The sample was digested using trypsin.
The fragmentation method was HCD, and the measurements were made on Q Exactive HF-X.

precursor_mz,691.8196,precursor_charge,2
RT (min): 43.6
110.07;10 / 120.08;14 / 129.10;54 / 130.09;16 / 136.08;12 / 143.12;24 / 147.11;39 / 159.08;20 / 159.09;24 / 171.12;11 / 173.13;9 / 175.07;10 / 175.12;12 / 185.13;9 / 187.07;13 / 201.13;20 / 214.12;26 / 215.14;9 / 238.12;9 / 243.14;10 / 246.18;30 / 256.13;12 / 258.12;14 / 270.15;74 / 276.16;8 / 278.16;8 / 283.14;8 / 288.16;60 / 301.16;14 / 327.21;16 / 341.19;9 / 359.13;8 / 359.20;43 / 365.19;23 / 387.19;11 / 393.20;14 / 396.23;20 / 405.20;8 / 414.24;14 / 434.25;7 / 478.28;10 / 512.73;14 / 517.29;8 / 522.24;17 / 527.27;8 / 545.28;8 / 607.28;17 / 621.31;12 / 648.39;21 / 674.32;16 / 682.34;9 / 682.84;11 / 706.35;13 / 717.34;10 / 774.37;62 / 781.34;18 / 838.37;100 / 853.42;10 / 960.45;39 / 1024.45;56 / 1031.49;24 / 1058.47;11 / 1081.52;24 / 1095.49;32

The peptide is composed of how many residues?
12 amino acid residues.

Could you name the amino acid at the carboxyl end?
R, that is, arginine.

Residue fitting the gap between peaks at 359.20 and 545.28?
Delta = 186.08; match: tryptophan (W) (residue mass 186.08).

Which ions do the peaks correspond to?
838.37: y7; 270.15: b3-H2O; 774.37: y7-CH4SO; 288.16: b3; 1024.45: y8; 359.20: b4; 960.45: y8-CH4SO; 1095.49: y9; 159.09: Imm-W; 1031.49: y9-CH4SO; 781.34: y6; 522.24: y4; 393.20: y3; 512.73: y8(2+); 621.31: y5; 175.12: y1; 175.07: b2; 717.34: y6-CH4SO; 341.19: b4-H2O; 545.28: b5; 527.27: b5-H2O

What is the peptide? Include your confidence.
#1 SSIAWGC[Carbamidomethyl]VEAM[Oxidation]R, fairly confident

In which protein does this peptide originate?
Enoyl-[acyl-carrier-protein] reductase [NADH] (fabI, A0A2R7ZUC7, Carnobacterium divergens), residues 19 to 30.

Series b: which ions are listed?
b2, b3, b4 and b5.